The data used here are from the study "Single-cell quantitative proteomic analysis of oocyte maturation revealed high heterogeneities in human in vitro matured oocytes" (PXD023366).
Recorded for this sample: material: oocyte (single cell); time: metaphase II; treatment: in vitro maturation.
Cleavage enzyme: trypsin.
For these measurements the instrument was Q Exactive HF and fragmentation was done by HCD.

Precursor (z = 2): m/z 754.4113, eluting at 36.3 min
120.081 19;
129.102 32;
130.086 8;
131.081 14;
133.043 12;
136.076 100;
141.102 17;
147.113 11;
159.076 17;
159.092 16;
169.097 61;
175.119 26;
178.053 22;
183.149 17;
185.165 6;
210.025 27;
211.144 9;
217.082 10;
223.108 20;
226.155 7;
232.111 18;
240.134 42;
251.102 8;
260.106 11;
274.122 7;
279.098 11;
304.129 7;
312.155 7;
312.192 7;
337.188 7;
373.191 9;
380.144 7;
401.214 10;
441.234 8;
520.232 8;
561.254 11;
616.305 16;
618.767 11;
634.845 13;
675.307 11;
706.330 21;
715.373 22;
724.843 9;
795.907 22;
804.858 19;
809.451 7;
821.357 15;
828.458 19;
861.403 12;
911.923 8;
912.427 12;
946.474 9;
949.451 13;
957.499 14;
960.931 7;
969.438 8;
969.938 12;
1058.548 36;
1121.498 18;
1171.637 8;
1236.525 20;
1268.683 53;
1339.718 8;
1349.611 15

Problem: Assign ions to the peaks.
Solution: 175.12 = y1 +R, 401.21 = y3 +PE, 616.31 = y5 +SQ, 715.37 = y6 +V, 828.46 = y7 +I, 957.50 = y8 +E, 1058.55 = y9 +T, 1171.64 = y10 +I, 1268.68 = y11 +P, 634.85 = y11^2+, 1339.72 = y12 +A, 169.10 = b2 +PA, 240.13 = b3 +A, 337.19 = b4 +P, 141.10 = a2, 312.19 = int PIT, 441.23 = int PITE

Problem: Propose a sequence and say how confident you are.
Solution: PAAPITEIVSQPER
Confidence in the match: firm

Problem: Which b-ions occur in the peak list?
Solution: b2, b3 and b4.

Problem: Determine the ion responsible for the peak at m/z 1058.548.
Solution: Peak m/z 1058.548 -> y9: the last 9 residues (TEIVSQPER), charge 1+.

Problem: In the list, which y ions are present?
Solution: y1, y3, y5, y6, y7, y8, y9, y10, y11 and y12.

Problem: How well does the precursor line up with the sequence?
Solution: Theory gives m/z 754.4094; the error is then +2.5 ppm.